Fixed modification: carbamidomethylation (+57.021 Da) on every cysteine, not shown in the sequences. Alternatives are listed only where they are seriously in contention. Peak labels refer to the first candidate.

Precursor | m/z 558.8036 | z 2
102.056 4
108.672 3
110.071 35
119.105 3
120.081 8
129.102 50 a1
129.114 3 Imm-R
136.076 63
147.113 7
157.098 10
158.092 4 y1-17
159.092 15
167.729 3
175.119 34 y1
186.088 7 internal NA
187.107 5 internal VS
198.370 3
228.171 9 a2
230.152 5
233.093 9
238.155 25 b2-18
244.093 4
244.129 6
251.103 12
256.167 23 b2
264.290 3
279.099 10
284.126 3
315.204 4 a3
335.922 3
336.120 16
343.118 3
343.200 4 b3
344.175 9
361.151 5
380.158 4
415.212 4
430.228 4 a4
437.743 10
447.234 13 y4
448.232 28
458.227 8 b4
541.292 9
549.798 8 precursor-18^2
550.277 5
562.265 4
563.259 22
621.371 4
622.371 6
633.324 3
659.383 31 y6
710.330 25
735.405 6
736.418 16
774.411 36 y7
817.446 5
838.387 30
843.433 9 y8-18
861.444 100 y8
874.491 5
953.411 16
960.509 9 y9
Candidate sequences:
  K[Formyl]VSDVLNASR (possible)
  [Formyl]-KVSDVLNASR (possible)
The site of the modification is ambiguous.
From protein: ATP synthase subunit 4, mitochondrial (ATP4, P05626); Position in protein: 122-131

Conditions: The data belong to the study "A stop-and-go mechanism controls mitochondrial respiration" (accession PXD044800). Organism of origin: Saccharomyces cerevisiae. Experimental condition: material: mitochondria. The proteins had been digested by trypsin. Data were collected on Orbitrap Exploris 480.